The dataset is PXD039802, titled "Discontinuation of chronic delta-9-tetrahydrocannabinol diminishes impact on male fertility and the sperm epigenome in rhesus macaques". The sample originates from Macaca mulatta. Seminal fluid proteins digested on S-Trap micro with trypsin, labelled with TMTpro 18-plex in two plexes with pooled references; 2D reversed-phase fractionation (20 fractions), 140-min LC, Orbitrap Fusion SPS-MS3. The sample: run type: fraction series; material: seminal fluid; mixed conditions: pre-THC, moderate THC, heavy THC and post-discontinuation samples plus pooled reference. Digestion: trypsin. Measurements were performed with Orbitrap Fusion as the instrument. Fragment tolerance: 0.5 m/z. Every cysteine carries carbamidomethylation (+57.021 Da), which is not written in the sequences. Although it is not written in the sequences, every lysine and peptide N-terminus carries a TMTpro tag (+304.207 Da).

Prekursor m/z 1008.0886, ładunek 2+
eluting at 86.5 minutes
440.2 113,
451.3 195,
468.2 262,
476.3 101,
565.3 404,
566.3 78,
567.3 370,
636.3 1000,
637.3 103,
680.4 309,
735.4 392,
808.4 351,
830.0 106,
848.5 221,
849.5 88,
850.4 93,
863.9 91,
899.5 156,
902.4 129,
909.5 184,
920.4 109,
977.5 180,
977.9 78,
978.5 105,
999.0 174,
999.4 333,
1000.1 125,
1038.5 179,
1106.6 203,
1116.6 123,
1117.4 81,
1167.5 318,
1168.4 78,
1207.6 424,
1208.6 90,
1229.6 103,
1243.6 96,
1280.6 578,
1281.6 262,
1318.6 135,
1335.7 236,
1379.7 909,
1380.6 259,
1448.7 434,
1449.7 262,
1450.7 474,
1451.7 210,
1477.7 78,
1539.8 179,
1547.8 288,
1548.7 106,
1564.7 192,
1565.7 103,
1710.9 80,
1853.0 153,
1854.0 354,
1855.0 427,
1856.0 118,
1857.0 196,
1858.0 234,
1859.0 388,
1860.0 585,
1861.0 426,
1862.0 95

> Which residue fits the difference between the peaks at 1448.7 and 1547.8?
The difference is 99.1, which corresponds to valine (V), residue mass 99.1.

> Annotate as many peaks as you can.
a1 (440.2); y1 (451.3); b1 (468.2); y2 (565.3); y2 isotope (566.3); b2 (567.3); y3 (636.3); y3 isotope (637.3); b3 (680.4); y4 (735.4); b4 (808.4); y5 (848.5); y5 isotope (849.5); b5 (909.5); y6 (977.5); parent-H2O^2 (999.0); b6 (1038.5); y7 (1106.6); b7 (1167.5); b7 isotope (1168.4); y8 (1207.6); y8 isotope (1208.6); b8 (1280.6); b8 isotope (1281.6); y9-NH3 (1318.6); y9 (1335.7); b9 (1379.7); b9 isotope (1380.6); y10 (1448.7); y10 isotope (1449.7); b10 (1450.7); b10 isotope (1451.7); y11 (1547.8); y11 isotope (1548.7); b11 (1564.7); b11 isotope (1565.7)

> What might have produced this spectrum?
{"YVLQTEELVANK": "99%"}

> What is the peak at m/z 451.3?
m/z: 451.3 | Ion: y1 | Description: the last residue (K), charge 1+